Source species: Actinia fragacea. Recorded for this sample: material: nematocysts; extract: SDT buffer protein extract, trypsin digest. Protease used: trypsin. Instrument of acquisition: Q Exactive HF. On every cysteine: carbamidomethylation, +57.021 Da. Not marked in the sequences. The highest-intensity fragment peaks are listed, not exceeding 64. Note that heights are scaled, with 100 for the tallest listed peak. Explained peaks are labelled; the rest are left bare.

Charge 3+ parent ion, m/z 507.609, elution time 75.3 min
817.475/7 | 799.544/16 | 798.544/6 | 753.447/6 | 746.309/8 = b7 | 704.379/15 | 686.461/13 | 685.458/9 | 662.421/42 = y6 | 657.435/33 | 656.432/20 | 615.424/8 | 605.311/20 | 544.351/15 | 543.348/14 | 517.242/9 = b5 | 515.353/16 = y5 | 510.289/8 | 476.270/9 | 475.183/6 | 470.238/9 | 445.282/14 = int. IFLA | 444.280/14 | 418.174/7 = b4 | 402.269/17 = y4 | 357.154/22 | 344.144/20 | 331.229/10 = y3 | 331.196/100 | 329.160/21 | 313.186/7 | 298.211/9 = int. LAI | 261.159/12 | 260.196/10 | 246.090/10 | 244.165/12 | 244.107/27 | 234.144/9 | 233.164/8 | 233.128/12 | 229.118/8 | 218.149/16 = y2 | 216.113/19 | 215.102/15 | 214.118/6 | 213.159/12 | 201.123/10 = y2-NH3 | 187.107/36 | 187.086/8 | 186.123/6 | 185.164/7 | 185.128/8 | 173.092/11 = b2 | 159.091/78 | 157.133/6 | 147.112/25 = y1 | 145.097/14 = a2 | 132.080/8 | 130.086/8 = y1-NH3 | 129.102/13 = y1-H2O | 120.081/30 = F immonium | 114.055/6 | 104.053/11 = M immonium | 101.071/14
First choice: TAMNVNDIFLAIAK [almost certain, 99%]
Modifications: none; Elemental formula: C68H113N17O20S; Calculated monoisotopic mass: 1519.8069 Da; Intensity explained: 27%; From protein: small monomeric GTPase (LOC116296690, A0A6P8HYX7); Location: 166-179; Measured neutral mass: 1519.805 Da